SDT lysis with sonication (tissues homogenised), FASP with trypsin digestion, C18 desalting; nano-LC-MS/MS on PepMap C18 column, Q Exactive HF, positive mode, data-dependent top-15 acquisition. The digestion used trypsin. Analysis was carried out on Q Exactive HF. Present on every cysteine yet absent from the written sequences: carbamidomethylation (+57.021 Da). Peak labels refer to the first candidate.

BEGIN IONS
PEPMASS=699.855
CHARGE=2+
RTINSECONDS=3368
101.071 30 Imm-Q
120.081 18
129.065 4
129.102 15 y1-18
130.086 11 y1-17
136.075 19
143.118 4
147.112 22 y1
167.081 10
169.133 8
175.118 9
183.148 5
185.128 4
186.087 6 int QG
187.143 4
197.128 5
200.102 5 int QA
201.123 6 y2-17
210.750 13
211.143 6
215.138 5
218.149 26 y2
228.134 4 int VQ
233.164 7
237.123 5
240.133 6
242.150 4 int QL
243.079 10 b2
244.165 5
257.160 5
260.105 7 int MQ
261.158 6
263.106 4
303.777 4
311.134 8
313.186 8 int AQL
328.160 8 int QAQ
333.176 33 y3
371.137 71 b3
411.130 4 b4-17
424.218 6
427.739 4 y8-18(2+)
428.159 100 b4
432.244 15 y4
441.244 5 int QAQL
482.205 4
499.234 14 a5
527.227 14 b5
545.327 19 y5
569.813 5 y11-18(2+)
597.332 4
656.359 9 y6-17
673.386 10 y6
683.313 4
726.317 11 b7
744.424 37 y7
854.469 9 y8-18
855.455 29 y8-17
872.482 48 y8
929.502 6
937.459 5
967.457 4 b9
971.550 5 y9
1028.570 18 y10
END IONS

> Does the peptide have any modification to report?
Yes, the peptide is modified: cyclisation to pyroglutamate on the N-terminus.

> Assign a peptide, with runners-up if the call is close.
{"[-17.0265]-QMQGVQAQLVDAK": 0.99}

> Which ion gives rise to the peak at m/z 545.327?
The peak at m/z 545.327 is y5: the last 5 residues (LVDAK), charge 1+.